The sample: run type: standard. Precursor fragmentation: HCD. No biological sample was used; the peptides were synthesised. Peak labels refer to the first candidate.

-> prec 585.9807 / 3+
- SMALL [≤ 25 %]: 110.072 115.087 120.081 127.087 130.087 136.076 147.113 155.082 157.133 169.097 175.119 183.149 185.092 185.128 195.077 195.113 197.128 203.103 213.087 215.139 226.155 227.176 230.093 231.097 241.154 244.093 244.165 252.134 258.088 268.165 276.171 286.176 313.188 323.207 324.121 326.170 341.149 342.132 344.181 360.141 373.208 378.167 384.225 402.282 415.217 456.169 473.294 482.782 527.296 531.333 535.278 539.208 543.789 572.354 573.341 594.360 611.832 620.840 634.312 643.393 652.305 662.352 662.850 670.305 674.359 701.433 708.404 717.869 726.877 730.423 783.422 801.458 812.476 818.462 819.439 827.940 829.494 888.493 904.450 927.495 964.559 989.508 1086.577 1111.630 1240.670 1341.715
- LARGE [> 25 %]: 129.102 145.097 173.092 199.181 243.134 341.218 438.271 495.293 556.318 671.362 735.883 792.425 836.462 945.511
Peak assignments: 147.11 = y1 +K, 244.17 = y2 +P, 341.22 = y3 +P, 438.27 = y4 +P, 495.29 = y5 +G, 594.36 = y6 +V, 708.40 = y7 +N, 836.46 = y8 +Q, 964.56 = y9 +K, 482.78 = y9^2, 1111.63 = y10 +F, 556.32 = y10^2, 1240.67 = y11 +E, 620.84 = y11^2, 1341.72 = y12 +T, 671.36 = y12^2, 735.88 = y13^2 +E, 792.43 = y14^2 +I, 827.94 = y15^2 +A, 173.09 = b2 +TA, 286.18 = b3 +I, 415.22 = b4 +E, 129.10 = y1-H2O, 130.09 = y1-NH3, 226.16 = y2-H2O, 323.21 = y3-H2O, 819.44 = y8-NH3, 611.83 = y11-H2O^2, 662.35 = y12-H2O^2, 662.85 = y12-NH3^2, 726.88 = y13-H2O^2, 783.42 = y14-H2O^2, 155.08 = b2-H2O, 268.17 = b3-H2O, 145.10 = a2, 157.13 = int AI-CO, 185.13 = int AI, 195.11 = int PP, 203.10 = int ET-CO, 213.09 = int ET-H2O, 215.14 = int IE-CO, 231.10 = int ET, 243.13 = int IE, 252.13 = int GPP, 276.17 = int FK, 326.17 = int IET-H2O, 342.13 = int ETE-H2O, 344.18 = int IET, 360.14 = int ETE, 378.17 = int TEF, 120.08 = Imm-F
Candidate: TAIETEFKQNVGPPPK, near certain
Formula: C79H126N20O25; Theoretical neutral mass: 1754.9203 Da; Intensity explained: 71%; Precursor neutral mass: 1754.920 Da; Order taken from the database: none